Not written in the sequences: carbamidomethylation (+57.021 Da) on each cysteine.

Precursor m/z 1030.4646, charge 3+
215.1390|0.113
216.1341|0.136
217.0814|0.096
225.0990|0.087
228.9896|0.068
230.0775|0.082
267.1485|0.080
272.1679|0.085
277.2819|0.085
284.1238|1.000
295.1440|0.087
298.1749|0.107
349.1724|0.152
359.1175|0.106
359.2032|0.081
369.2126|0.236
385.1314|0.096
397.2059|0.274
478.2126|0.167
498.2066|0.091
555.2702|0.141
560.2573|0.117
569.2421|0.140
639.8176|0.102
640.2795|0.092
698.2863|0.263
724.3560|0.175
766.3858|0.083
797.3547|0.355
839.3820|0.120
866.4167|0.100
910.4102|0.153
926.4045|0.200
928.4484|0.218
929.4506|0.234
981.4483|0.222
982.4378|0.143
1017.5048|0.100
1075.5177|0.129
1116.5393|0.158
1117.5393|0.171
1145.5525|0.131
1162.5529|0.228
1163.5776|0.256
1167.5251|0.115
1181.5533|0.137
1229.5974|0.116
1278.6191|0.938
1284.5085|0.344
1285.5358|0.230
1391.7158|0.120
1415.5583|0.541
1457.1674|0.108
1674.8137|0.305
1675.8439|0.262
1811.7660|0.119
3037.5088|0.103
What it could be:
1. SHCIAEVENDEMPADLPSLAADFVESKD: confident
Molecular formula: C130H201N33O50S2; Theoretical neutral mass: 3088.3641 Da; Mass error: +2.5 ppm; Intensity explained: 68%; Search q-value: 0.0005; Organism: Homo sapiens; Termini: one end was not made by the enzyme
Matched peaks:
216.1341,internal SK
217.0814,internal ES
225.0990,b2
230.0775,internal ND
284.1238,internal PAD
298.1749,internal LPS
349.1724,y3
359.1175,internal END
369.2126,internal PSLA
385.1314,b3
397.2059,internal PADL
478.2126,y4
498.2066,b4
560.2573,y5-NH3
569.2421,b5
639.8176,y12++
698.2863,b6
724.3560,y6
797.3547,b7
839.3820,y7
910.4102,y8
926.4045,b8
981.4483,y9
1163.5776,y11-H2O
1181.5533,y11
1278.6191,y12
1284.5085,b11
1391.7158,y13
1415.5583,b12
1674.8137,y16
1811.7660,b16

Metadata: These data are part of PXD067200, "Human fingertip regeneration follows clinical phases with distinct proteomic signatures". The biological material was derived from Homo sapiens. The sample: material: wound fluid; clinical group: fingertip amputation wound; treatment: silicone finger cap. Enzyme: trypsin. Acquisition instrument: Q Exactive HF.